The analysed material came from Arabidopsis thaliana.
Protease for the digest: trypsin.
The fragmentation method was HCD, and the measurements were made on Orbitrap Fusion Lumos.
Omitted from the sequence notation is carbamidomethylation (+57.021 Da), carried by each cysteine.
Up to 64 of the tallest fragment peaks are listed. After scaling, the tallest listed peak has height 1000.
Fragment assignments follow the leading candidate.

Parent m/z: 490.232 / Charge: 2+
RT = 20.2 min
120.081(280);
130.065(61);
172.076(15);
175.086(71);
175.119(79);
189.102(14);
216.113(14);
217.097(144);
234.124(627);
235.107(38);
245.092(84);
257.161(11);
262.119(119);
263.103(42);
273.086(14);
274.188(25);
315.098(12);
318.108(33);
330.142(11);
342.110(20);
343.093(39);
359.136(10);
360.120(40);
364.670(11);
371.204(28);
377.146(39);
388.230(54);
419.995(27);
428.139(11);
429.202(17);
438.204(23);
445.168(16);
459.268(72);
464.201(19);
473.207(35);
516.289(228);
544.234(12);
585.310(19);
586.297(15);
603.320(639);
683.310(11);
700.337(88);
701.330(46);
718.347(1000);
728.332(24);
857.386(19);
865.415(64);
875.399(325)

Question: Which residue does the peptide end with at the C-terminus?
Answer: Arginine (R)

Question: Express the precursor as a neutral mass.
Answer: That works out to 978.449 Da: (m/z − 1.00728) × 2.

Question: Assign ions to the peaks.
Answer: [(175.119, "y1"), (274.188, "y2"), (388.230, "y3"), (459.268, "y4"), (516.289, "y5"), (603.320, "y6"), (718.347, "y7"), (865.415, "y8"), (262.119, "b2"), (377.146, "b3"), (257.161, "y2-NH3"), (371.204, "y3-NH3"), (585.310, "y6-H2O"), (586.297, "y6-NH3"), (700.337, "y7-H2O"), (245.092, "b2-NH3"), (359.136, "b3-H2O"), (360.120, "b3-NH3"), (234.124, "a2"), (235.107, "internal FD-CO"), (263.103, "internal FD"), (330.142, "internal SGAN"), (120.081, "imm. F")]

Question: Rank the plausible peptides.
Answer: NFDSGANVR (99%)